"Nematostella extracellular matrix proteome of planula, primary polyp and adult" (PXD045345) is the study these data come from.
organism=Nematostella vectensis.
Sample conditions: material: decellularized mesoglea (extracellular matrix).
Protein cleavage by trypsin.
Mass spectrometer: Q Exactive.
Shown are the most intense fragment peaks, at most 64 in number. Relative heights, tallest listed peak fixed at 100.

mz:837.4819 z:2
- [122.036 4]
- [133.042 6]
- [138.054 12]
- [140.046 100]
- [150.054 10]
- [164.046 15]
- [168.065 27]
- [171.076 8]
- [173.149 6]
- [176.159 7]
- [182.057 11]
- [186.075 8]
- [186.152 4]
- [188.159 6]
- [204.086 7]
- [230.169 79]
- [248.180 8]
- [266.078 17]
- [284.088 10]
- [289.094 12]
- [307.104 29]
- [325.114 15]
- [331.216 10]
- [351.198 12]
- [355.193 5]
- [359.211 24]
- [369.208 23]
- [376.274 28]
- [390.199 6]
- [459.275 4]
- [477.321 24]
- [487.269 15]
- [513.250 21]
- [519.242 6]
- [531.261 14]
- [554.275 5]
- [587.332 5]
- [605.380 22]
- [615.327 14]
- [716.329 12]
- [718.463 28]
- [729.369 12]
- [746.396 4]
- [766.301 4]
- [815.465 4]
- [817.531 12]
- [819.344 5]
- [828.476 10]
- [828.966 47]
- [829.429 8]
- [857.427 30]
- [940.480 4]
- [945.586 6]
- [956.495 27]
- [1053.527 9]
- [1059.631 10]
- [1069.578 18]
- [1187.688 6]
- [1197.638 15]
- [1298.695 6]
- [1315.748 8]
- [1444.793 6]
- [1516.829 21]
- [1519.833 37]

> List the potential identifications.
[+229.1629]-EQQNQVLQTK[+229.1629] - firm

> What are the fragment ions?
376.274 -> y1 | 477.321 -> y2 | 605.380 -> y3 | 718.463 -> y4 | 817.531 -> y5 | 945.586 -> y6 | 1059.631 -> y7 | 1187.688 -> y8 | 1315.748 -> y9 | 359.211 -> b1 | 487.269 -> b2 | 615.327 -> b3 | 729.369 -> b4 | 857.427 -> b5 | 956.495 -> b6 | 1069.578 -> b7 | 1197.638 -> b8 | 1298.695 -> b9 | 331.216 -> a1 | 459.275 -> a2 | 587.332 -> a3 | 829.429 -> a5 | 828.476 -> prec-H2O 2+ | 828.966 -> prec-NH3 2+ | 230.169 -> cleaved tag

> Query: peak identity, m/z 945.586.
At m/z 945.586: y6, corresponding to the last 6 residues (QVLQTK), charge 1+.

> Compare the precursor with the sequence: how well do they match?
We calculate m/z 837.4830, so the error is -1.3 ppm.